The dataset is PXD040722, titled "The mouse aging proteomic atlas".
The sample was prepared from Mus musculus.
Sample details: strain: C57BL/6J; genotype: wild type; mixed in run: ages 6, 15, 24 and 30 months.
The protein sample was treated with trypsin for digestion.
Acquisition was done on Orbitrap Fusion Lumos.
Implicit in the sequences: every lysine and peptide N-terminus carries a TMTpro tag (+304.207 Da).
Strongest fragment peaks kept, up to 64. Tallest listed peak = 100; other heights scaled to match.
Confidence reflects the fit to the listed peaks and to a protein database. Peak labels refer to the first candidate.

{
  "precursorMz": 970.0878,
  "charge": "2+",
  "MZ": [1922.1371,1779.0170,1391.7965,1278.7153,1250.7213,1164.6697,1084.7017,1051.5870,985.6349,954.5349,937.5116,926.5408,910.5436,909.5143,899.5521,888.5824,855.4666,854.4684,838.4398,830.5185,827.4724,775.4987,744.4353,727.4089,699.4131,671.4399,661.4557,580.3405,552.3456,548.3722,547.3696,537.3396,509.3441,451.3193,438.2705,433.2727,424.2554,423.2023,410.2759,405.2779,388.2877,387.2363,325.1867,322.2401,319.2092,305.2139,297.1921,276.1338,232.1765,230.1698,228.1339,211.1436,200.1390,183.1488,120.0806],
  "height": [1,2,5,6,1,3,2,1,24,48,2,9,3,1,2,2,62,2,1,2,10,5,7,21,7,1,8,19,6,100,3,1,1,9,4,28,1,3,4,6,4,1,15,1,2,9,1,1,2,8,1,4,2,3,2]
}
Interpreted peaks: 451.3193 y1 +K, 548.3722 y2 +P, 661.4557 y3 +I, 775.4987 y4 +N, 888.5824 y5 +L, 985.6349 y6 +P, 1084.7017 y7 +V, 433.2727 b1 +Q, 580.3405 b2 +F, 727.4089 b3 +F, 855.4666 b4 +Q, 954.5349 b5 +V, 1051.5870 b6 +P, 1164.6697 b7 +L, 1278.7153 b8 +N, 1391.7965 b9 +I, 838.4398 b4-NH3, 937.5116 b5-NH3, 405.2779 a1, 552.3456 a2, 699.4131 a3, 827.4724 a4, 926.5408 a5, 1250.7213 a8, 183.1488 internal PL-CO, 200.1390 internal QV-CO, 211.1436 internal PL, 228.1339 internal QV, 276.1338 internal FQ, 325.1867 internal QVP, 423.2023 internal FFQ, 424.2554 internal VPLN, 438.2705 internal QVPL, 120.0806 F immonium, 305.2139 tag ion
Best match: QFFQVPLNIPK
P(correct): 0.99
Close rivals: none close
Elemental formula: C81[13C]14H149N17[15N]4O21; Calculated mass: 1938.1588 Da; Error: +1.2 ppm; Share of listed intensity explained: 90%; Bond coverage: 10 of 10; Protein: Glutathione S-transferase kappa 1 (Gstk1, Q9DCM2); Position in protein: 75-85; Organism: Mus musculus; Neutral mass: 1938.161 Da; Order not fixed by the main ion series: none